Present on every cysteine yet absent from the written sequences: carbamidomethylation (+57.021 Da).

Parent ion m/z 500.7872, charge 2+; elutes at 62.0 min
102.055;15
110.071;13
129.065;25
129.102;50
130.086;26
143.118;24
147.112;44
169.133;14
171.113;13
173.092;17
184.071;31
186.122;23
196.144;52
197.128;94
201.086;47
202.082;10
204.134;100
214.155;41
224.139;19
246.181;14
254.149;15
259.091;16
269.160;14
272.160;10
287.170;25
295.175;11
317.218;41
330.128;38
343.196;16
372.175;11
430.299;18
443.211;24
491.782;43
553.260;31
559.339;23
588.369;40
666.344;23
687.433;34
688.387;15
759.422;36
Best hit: QIAEELIGK, 99%
Modifications: none | Calculated mass: 999.5601 Da | Mass error: -0.2 ppm | Share of listed intensity explained: 65% | Bonds covered: 7 of 8 | Neutral mass: 999.560 Da | Order not fixed by the main ion series: Q1-I2
Labelled peaks:
102.055;15 = immonium E
110.071;13 = ?
129.065;25 = ?
129.102;50 = y1-H2O
130.086;26 = y1-NH3
143.118;24 = internal IG-CO
147.112;44 = y1
169.133;14 = ?
171.113;13 = internal IG
173.092;17 = internal AE-CO
184.071;31 = ?
186.122;23 = y2-H2O
196.144;52 = ?
197.128;94 = ?
201.086;47 = internal AE
202.082;10 = ?
204.134;100 = y2
214.155;41 = a2
224.139;19 = b2-H2O
246.181;14 = ?
254.149;15 = ?
259.091;16 = internal EE
269.160;14 = ?
272.160;10 = ?
287.170;25 = ?
295.175;11 = b3-H2O
317.218;41 = y3
330.128;38 = internal AEE
343.196;16 = ?
372.175;11 = internal EEL
430.299;18 = y4
443.211;24 = internal IAEE
491.782;43 = precursor-H2O++
553.260;31 = b5-H2O
559.339;23 = y5
588.369;40 = ?
666.344;23 = b6-H2O
687.433;34 = ?
688.387;15 = y6
759.422;36 = y7

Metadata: enzyme=trypsin. Fragmentation: HCD; instrument: Q Exactive.